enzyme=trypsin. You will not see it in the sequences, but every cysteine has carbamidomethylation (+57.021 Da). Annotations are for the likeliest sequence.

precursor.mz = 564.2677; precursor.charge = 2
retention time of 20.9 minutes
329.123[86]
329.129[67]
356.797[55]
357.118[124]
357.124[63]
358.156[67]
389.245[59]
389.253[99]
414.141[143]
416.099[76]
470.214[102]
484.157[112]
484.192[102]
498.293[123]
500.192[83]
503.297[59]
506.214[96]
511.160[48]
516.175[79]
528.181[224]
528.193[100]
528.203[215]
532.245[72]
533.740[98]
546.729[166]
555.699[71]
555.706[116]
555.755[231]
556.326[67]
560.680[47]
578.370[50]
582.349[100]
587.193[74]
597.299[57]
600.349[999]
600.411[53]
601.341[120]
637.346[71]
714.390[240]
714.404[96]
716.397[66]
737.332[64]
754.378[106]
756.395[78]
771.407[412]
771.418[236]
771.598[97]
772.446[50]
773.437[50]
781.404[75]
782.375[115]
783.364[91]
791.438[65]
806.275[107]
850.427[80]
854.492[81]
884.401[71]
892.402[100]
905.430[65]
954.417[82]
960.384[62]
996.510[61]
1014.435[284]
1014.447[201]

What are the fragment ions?
  329.129 a2
  357.124 b2
  389.253 y3
  414.141 b3
  500.192 a4
  503.297 y4
  511.160 b4-NH3
  528.181 b4
  555.755 precursor-NH3²⁺
  600.349 y5
  714.390 y6
  754.378 y7-NH3
  771.407 y7
  1014.435 y8

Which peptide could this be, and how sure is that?
LY(ph)GNPNTLR
Confidence in the match: 0.99

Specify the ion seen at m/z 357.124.
Peak at m/z 357.124, assigned b2: the first 2 residues (LY), charge 1+.

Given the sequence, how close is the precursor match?
Calculated m/z 564.2659 implies an error of +3.2 ppm.

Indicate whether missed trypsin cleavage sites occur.
Missed cleavages: none.

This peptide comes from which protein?
Tubulin-specific chaperone C (TBCC, Q15814), residues 218 to 226.